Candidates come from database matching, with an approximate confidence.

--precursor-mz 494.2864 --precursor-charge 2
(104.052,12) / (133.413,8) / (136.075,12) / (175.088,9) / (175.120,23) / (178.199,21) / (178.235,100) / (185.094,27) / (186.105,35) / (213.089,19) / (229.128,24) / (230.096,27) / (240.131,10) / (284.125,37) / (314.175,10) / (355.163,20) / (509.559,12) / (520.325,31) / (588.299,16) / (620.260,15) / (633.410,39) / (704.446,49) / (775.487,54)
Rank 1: DPAALFVVR
Confidence in the match: confident
Modified residues: none
Chemical formula: C46H74N12O12
Calculated monoisotopic mass: 986.5549 Da
Protein: Uncharacterized protein (I4F81_010520, A0ACC3CDX2)
Order not shown by the fragments: D1-P2, F6-V8
Fragment ions: {"y7": 775.487, "y6": 704.446, "y5": 633.410, "b3": 284.125, "y4": 520.325, "a2": 185.094, "y1": 175.120, "b4": 355.163, "b2": 213.089}

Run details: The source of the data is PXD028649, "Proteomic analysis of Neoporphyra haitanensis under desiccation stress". This one is from Pyropia haitanensis. Experimental condition: material: thalli; treatment: hydrated (control). Proteins were cut into peptides with trypsin. Instrument: Orbitrap Fusion Lumos; fragmentation: HCD.